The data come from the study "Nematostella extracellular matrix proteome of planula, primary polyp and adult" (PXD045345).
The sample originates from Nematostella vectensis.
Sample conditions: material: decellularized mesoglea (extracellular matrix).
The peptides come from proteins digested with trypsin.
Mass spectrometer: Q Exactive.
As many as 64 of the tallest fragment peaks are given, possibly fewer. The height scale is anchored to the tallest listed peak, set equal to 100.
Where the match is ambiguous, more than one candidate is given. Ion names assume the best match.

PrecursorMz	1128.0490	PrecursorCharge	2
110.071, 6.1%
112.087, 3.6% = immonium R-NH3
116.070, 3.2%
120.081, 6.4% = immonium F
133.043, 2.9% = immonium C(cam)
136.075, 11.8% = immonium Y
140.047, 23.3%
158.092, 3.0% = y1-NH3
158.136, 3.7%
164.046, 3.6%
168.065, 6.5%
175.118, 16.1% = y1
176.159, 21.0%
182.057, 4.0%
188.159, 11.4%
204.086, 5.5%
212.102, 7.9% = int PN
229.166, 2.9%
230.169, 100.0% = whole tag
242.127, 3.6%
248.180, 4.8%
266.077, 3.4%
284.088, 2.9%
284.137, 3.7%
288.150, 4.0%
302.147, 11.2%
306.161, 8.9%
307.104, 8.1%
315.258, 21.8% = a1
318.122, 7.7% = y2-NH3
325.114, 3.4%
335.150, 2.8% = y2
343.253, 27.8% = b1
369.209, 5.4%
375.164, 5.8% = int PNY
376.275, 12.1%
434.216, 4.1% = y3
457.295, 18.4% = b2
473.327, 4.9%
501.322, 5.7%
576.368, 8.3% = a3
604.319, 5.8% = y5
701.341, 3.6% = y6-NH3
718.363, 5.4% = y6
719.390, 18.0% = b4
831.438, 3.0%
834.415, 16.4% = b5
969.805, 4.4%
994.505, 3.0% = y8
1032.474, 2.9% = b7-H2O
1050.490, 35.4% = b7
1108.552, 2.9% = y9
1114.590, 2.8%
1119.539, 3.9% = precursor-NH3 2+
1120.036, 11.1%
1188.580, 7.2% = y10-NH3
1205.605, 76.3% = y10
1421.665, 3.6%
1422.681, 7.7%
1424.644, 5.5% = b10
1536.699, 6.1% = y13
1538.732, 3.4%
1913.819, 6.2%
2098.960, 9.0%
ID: [TMT6plex]-INFDDTDPNYLNGLVC[Carbamidomethyl]R, probability 0.99
Modified residues: a TMT 6/10/11-plex tag on the N-terminus and carbamidomethylation on C16
Formula: C95[13C]4H152N25[15N]O32S
Theoretical neutral mass: 2254.0891 Da
Bonds covered: 13 of 16
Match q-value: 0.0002
Source protein: VWFA domain-containing protein (NEMVEDRAFT_v1g242423, A7S2L7)
Position in protein: 90-106
Residues the ladder does not order: F3-D4, T6-D7, G13-L14